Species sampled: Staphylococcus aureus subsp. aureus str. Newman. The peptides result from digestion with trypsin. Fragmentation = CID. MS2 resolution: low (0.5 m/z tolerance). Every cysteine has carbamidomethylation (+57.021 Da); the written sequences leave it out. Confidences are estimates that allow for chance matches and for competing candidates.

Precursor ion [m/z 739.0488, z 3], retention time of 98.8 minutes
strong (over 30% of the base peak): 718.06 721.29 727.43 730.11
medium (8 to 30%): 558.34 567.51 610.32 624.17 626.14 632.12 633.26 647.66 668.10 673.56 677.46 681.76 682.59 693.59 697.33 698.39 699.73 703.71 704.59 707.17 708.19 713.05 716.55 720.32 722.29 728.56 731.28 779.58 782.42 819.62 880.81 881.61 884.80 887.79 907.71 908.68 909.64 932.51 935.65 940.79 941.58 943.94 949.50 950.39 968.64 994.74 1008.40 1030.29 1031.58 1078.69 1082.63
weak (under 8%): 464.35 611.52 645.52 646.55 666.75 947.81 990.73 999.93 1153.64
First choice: QLDK(+8.01)PEVMIANSSSEFLYK(+8.01) (possible)
Marked peaks:
* 567.51 = b10^2+
* 668.10 = b12^2+
* 819.62 = b15^2+
* 881.61 = y7
* 932.51 = b8-17
* 949.50 = b8 or b17^2+
* 968.64 = y8
* 1082.63 = y9
* 1153.64 = y10